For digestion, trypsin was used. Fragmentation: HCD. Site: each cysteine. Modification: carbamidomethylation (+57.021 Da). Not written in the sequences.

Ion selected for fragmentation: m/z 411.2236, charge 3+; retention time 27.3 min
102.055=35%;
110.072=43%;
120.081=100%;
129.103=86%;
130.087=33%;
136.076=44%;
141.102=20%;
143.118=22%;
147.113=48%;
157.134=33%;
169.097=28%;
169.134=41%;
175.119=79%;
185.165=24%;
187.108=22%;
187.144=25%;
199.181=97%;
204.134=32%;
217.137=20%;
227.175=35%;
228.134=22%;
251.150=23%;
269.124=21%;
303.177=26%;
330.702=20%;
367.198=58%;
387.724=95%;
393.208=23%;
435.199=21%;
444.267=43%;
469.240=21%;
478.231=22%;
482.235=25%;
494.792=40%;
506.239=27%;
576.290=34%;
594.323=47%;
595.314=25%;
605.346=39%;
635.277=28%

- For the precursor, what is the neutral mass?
  1230.649 Da, i.e. (m/z − 1.00728) × 3.

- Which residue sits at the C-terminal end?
  R (arginine).

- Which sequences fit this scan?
  ENTLNMVVRR
Match confidence: firm, 99%

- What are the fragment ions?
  {"y1": 175.119, "y5²⁺": 330.702, "y6²⁺": 387.724, "y7²⁺": 444.267, "y8²⁺": 494.792, "a1": 102.055}